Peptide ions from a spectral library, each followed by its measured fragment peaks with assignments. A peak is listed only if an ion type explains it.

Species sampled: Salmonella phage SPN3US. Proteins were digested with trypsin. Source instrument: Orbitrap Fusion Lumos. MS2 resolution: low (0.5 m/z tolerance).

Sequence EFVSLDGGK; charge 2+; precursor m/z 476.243
120.2;18% (immonium F)
129.2;17% (y1-H2O)
147.1;12% (y1)
186.2;7% (y2-H2O)
187.2;8% (y2-NH3)
204.2;9% (y2)
244.2;11% (y3-NH3)
249.2;41% (a2)
259.1;11% (b2-H2O)
261.2;34% (y3)
277.2;16% (b2)
376.2;28% (b3 or y4)
445.3;6% (b4-H2O)
467.5;9% (precursor-H2O²⁺)
489.3;22% (y5)
548.3;4% (a5)
576.3;100% (y6)
577.2;5% (y6 isotope)
657.3;5% (y7-H2O)
675.4;36% (y7)
Reliability: 99%

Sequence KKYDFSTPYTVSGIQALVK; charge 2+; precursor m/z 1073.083
120.0;21% (immonium F)
129.1;100% (y1-H2O)
136.1;22% (immonium Y)
147.1;43% (y1)
246.2;40% (y2)
257.1;70% (b2)
359.2;40% (y3)
402.2;23% (b3-H2O)
420.3;34% (b3)
430.2;56% (y4)
431.3;21% (y4 isotope)
458.2;26% (y9²⁺)
517.2;21% (b4-H2O)
518.1;23% (b4-NH3)
535.2;46% (b4)
541.3;26% (y5-NH3)
558.3;44% (y5)
638.5;20% (y12²⁺)
682.3;44% (b5)
683.3;25% (b5 isotope)
728.3;38% (y7)
729.2;23% (y7 isotope)
769.4;40% (b6)
815.4;47% (y8)
816.3;26% (y8 isotope)
870.4;68% (b7)
1275.6;58% (y12)
Reliability: 99%

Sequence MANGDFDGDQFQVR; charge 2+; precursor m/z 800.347
120.2;38% (immonium F)
175.1;100% (y1 or a2)
203.1;45% (b2)
256.2;17% (y2-H2O)
274.3;25% (y2)
317.2;20% (b3)
357.2;19% (b4-NH3)
374.2;12% (b4)
402.2;34% (y3)
471.2;12% (b5-H2O)
472.1;13% (b5-NH3)
489.2;13% (b5)
549.3;28% (y4)
636.2;11% (b6)
642.3;14% (y11²⁺)
660.3;14% (y5-NH3)
677.3;47% (y5)
792.2;30% (y6)
849.4;63% (y7)
964.5;57% (y8)
1111.5;29% (y9)
Reliability: 99%